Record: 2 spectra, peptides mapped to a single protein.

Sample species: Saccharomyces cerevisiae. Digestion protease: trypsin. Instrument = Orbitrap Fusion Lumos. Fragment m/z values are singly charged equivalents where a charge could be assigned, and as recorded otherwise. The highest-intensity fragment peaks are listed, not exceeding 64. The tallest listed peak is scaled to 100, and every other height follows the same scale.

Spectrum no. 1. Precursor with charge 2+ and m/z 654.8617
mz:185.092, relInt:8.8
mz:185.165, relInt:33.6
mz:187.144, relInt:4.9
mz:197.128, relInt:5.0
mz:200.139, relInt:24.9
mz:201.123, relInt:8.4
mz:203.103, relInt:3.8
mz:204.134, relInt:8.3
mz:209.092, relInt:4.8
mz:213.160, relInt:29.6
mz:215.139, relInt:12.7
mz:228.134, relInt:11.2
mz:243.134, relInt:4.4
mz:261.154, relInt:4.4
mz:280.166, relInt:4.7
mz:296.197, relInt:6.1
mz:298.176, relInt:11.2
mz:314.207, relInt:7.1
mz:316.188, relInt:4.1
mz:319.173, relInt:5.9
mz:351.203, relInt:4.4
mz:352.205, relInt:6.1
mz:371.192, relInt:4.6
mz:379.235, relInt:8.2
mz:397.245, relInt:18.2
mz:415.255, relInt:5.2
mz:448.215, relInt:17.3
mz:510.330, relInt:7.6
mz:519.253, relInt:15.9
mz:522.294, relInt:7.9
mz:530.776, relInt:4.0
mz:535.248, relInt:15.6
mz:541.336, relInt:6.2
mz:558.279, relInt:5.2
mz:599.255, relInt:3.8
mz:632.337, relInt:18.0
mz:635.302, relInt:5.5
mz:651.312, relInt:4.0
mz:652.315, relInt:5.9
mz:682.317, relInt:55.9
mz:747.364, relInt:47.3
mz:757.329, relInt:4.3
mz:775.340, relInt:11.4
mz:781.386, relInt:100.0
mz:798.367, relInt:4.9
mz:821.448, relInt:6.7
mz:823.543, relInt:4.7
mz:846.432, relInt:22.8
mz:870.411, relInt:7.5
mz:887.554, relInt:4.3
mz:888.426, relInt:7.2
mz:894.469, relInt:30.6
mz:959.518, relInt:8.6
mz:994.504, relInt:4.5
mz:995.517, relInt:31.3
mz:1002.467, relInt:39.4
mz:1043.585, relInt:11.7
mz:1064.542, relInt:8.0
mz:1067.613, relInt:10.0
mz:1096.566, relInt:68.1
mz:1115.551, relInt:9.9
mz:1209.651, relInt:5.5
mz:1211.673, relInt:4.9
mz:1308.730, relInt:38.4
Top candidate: VLTTIVFSESGR
Confidence in the match: 99%
Peak identities:
int(TT-18) 185.09
a2 185.17
int(LT-28) 187.14
int(LT-18) 197.13
int(TT) 203.10
b2 213.16
int(LT) 215.14
b3-18 296.20
int(LTT-18) 298.18
b3 314.21
int(LTT) 316.19
y3 319.17
b4-18 397.25
b4 415.26
y4 448.22
b5-18 510.33
y5 535.25
y6 682.32
y7 781.39
y8 894.47
y9 995.52
y10 1096.57
y11 1209.65

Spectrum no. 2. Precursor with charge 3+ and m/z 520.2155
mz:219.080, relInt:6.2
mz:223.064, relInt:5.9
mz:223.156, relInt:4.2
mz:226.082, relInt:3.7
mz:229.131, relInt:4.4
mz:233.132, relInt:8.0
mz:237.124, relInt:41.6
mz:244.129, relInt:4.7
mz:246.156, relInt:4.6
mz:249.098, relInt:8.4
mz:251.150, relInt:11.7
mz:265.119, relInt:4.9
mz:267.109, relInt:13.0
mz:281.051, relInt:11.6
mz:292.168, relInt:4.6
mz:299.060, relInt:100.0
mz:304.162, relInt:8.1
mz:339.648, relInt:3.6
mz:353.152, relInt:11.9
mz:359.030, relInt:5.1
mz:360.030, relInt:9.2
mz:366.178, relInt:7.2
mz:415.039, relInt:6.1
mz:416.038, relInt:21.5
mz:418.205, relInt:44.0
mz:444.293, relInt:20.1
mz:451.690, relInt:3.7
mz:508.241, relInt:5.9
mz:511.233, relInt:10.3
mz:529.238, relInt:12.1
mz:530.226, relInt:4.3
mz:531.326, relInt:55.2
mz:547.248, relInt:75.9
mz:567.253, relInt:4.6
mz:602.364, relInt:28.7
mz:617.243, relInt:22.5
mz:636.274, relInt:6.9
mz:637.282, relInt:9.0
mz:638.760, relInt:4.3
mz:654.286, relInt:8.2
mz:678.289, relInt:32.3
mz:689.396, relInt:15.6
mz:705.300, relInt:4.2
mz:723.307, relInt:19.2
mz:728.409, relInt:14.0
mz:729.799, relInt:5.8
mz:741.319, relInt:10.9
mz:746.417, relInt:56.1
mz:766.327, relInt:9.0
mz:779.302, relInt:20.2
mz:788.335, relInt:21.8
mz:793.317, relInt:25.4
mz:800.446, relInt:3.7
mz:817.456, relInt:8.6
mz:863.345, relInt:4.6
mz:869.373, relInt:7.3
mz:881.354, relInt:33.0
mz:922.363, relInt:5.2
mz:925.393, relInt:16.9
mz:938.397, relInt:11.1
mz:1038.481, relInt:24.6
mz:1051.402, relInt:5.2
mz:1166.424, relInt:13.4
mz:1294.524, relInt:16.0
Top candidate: TYKDEEDMENER
Confidence in the match: 99%
Peak identities:
a2 237.12
b2 265.12
y2 304.16
y5^2 339.65
y3 418.21
b4 508.24
y4-18 529.24
y4-17 530.23
y4 547.25
b5 637.28
y10-18^2 638.76
y5 678.29
b6 766.33
y6 793.32
b7-18 863.35
b7 881.35
y7 922.36
y8 1051.40
y9 1166.42
y10 1294.52

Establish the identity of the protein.
U3 small nucleolar RNA-associated protein 20 (UTP20, P35194).